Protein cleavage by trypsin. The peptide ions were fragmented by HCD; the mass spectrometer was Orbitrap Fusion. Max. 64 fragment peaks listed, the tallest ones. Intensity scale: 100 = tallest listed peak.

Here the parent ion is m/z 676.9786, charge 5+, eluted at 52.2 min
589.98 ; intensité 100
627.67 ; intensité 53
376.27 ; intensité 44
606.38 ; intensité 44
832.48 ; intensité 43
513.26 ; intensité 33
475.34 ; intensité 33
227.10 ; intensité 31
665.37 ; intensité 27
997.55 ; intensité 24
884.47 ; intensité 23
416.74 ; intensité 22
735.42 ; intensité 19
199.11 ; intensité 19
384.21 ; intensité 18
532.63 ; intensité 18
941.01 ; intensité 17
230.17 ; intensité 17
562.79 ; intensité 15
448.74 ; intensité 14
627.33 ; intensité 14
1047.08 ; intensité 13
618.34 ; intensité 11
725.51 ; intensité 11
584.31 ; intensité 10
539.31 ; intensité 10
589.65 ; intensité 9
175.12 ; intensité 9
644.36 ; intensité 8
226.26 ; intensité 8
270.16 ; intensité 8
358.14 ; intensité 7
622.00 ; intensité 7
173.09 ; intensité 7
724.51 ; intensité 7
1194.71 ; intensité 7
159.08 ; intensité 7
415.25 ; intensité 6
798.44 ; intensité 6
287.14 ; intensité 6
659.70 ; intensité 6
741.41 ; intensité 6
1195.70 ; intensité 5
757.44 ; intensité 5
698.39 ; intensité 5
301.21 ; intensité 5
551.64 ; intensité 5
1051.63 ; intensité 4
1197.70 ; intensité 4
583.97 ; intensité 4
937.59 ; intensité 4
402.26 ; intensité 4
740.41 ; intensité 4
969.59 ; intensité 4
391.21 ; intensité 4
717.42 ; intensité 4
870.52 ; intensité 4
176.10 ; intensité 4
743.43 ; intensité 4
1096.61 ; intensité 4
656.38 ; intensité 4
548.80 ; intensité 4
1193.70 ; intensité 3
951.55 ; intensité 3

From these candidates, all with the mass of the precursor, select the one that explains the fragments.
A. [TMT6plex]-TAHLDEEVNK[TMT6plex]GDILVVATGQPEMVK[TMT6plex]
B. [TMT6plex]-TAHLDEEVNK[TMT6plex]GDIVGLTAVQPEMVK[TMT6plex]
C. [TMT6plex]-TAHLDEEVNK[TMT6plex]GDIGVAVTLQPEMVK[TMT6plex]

A ([TMT6plex]-TAHLDEEVNK[TMT6plex]GDILVVATGQPEMVK[TMT6plex]). Count of matched b and y ions: 25 for A, 20 for B and 20 for C.

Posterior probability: 0.99
Assignments: internal TG = 159.08; internal AT = 173.09; internal PE-CO = 199.11; internal PE = 227.10; intact tag = 230.17; b3++ = 270.16; internal TGQ = 287.14; internal PEM = 358.14; y1 = 376.27; b5++ = 384.21; b2 = 402.26; y5++ = 416.74; b6++ = 448.74; y2 = 475.34; b7++ = 513.26; b10+++ = 532.63; b3 = 539.31; b11+++ = 551.64; b8++ = 562.79; b12+++ = 589.98; y3 = 606.38; b13+++ = 627.67; internal NK[TMT6plex]GD = 644.36; b14+++ = 665.37; b15+++ = 698.39; y4-H2O = 717.42; y4 = 735.42; b10++ = 798.44; y5 = 832.48; b12++ = 884.47; b13++ = 941.01; b14++ = 997.55; b15++ = 1047.08; b16++ = 1096.61